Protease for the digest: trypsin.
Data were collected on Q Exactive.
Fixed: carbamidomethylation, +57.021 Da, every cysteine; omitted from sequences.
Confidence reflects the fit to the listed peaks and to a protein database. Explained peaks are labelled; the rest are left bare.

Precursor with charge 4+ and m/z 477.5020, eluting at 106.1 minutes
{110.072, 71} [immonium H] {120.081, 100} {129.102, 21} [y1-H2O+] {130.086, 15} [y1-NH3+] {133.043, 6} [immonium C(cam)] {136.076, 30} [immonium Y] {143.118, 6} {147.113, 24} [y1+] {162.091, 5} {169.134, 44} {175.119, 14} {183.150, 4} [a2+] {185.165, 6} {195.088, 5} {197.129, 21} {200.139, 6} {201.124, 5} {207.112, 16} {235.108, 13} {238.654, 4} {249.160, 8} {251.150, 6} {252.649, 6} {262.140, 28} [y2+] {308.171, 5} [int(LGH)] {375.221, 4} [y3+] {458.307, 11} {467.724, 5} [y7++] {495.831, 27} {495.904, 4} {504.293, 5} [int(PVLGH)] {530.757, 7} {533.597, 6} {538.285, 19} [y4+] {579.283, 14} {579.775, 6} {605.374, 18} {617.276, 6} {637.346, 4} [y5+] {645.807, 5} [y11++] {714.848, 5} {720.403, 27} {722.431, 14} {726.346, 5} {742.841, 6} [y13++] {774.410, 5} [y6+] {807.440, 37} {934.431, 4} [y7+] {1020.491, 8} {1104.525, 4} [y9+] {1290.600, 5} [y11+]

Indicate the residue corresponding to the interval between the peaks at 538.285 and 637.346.
It works out to 99.061, which fits valine (V) (residue mass 99.068).

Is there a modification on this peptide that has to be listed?
The answer is no.

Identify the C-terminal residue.
Lysine, K.

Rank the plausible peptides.
* IPVLGHADGICHVYIDK	99%

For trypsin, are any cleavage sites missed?
None were missed.

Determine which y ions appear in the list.
y1, y2, y3, y4, y5, y6, y7, y9, y11 and y13.

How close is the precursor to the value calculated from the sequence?
The deviation from the calculated m/z of 477.5016 is +0.9 ppm.